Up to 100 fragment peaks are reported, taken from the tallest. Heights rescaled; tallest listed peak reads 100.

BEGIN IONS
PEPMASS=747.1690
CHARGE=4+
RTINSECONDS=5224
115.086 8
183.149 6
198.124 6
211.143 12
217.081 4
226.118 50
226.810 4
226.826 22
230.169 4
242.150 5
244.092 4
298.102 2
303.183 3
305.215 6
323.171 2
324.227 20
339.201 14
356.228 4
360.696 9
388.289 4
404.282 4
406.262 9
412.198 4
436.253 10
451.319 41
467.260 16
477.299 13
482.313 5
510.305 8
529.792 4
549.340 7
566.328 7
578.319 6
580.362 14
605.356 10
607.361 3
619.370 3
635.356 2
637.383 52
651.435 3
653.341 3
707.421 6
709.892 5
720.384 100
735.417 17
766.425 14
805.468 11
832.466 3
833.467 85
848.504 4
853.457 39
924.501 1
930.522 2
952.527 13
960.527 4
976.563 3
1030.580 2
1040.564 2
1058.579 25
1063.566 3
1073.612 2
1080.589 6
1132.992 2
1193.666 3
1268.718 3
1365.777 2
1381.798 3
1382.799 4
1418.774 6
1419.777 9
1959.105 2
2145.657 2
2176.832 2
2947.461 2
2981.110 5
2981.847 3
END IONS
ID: [TMTpro]-TAQDLPQPLLWPQLQVSEGEK[TMTpro]
ID confidence: confident
Chemical formula: C123[13C]14H219N29[15N]4O40 | Precursor error: +0.0 ppm | Cleavages seen: 18 of 20 | Observed mass: 2984.647 Da
Ions assigned: 451.319 [y1], 580.362 [y2], 637.383 [y3], 766.425 [y4], 853.457 [y5], 952.527 [y6], 1080.589 [y7], 1193.666 [y8], 1418.774 [y10], 709.892 [y10(2+)], 406.262 [b1], 477.299 [b2], 605.356 [b3], 720.384 [b4], 833.467 [b5], 930.522 [b6], 1058.579 [b7], 1268.718 [b9], 1381.798 [b10], 619.370 [y3-H2O], 1063.566 [y7-NH3], 1040.564 [b7-H2O], 805.468 [a5], 1030.580 [a7], 183.149 [LP-CO internal], 198.124 [PQ-CO internal], 211.143 [LP internal], 217.081 [SE internal], 226.118 [PQ internal], 242.150 [QL internal], 244.092 [QD internal], 323.171 [PQP internal], 324.227 [PLL internal], 339.201 [LPQ internal], 412.198 [WPQ internal], 436.253 [LPQP internal], 467.260 [PQLQ internal], 510.305 [PLLW internal], 549.340 [PQPLL internal], 566.328 [PQLQV internal], 607.361 [PLLWP internal], 735.417 [PQPLLW internal], 305.215 [whole tag], 1382.799 [b10 13C], 1419.777 [y10 13C]

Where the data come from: Protein cleavage by trypsin. The mass spectrometer used for acquisition was Orbitrap Fusion Lumos.